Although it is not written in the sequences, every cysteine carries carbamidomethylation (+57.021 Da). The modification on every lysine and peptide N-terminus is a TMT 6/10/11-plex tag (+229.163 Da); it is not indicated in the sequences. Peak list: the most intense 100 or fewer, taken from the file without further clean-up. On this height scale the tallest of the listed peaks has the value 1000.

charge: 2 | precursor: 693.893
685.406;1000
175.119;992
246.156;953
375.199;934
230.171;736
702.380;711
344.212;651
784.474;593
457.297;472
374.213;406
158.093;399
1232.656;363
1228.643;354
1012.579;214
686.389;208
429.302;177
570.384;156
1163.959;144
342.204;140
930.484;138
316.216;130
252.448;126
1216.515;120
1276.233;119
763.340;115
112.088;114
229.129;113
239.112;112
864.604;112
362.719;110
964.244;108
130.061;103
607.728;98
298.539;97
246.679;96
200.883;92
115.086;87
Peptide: NLLDVIDQ(+0.98)AR, probability 0.99
Mods: deamidation on Q8; Bonds covered: 8 of 9; Protein's organism: Homo sapiens; Neutral mass: 1385.771 Da; Order not fixed by the main ion series: I6-D7
Peak assignments: imm. R-NH3 112.09; y(1)-NH3 158.09; y(1) 175.12; y(2)-NH3 229.13; tag ion 230.17; y(2) 246.16; a(1) 316.22; internal-LLD 342.20; b(1) 344.21; y(3) 375.20; a(2) 429.30; b(2) 457.30; b(3) 570.38; b(4) 685.41; y(6) 702.38; b(5) 784.47; y(8) 930.48; b(7) 1012.58

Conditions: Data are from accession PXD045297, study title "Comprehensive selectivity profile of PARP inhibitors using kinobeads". The material is from Homo sapiens. Digestion was done with trypsin.